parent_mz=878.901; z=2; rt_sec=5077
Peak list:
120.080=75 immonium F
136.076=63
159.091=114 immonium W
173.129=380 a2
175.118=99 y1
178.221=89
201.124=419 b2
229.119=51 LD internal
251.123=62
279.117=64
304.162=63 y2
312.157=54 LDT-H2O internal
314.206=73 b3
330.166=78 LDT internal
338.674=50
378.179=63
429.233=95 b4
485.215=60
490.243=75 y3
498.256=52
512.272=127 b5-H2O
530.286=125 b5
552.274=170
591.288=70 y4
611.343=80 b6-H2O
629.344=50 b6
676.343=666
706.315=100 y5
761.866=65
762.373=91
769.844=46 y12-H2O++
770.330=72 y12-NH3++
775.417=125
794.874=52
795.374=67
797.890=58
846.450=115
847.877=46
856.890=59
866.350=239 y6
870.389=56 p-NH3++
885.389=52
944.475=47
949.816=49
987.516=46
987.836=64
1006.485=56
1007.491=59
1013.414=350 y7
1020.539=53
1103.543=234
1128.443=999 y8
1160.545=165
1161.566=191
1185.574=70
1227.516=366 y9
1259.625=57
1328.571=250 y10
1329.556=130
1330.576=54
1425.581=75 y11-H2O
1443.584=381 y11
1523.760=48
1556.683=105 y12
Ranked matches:
1. SLLDTVDFC(cam)DTWER	99%
Modified residues: carbamidomethylation on C9 | Chemical formula: C76H113N19O27S | Monoisotopic mass: 1755.7774 Da | From protein: Aldo-keto reductase family 1 member C13 (Akr1c13, Q8VC28) | Protein's organism: Mus musculus | Residues whose order the peaks leave open: S1-L2

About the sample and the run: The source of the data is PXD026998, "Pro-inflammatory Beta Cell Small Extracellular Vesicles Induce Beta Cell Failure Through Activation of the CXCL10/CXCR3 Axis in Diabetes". Organism: Mus musculus. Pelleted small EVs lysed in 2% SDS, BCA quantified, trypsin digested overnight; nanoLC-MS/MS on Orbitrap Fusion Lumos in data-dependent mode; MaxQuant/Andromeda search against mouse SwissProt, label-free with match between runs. The sample: strain: MIN6; material: small extracellular vesicles from beta cells. Digested with trypsin. Acquired on Orbitrap Fusion Lumos with HCD.